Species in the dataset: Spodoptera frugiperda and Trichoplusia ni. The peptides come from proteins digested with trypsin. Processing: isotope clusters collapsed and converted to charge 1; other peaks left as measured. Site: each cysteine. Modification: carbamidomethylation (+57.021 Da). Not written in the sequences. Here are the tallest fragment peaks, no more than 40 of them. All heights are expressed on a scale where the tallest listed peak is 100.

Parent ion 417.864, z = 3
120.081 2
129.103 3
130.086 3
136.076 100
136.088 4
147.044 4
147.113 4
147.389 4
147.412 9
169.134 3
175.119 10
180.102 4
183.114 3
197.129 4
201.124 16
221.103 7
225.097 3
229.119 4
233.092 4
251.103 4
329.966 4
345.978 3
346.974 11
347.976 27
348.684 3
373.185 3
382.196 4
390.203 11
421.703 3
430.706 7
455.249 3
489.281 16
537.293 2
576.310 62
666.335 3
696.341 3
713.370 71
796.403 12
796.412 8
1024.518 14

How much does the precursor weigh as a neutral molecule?
It is 1250.570 Da, since (m/z − 1.00728) × 3 gives that value.

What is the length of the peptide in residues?
10 residues in total.

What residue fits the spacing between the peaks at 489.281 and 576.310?
Gap: 87.029 | Match: serine (S) | Residue mass: 87.032

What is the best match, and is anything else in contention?
YDLM(ox)HSVNTR - very strong, 99%

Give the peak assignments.
Y immonium (136.076), y1 (175.119), internal DL-CO (201.124), internal HS (225.097), internal DL (229.119), a2 (251.103), y3-NH3 (373.185), y7-H2O++ (421.703), y7++ (430.706), y4 (489.281), y5 (576.310), y6-NH3 (696.341), y6 (713.370), y7-CH4SO (796.403), y9-CH4SO (1024.518)

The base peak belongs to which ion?
Ion Y immonium is the peak at m/z 136.076: the immonium ion of tyrosine.

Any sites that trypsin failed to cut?
No missed sites.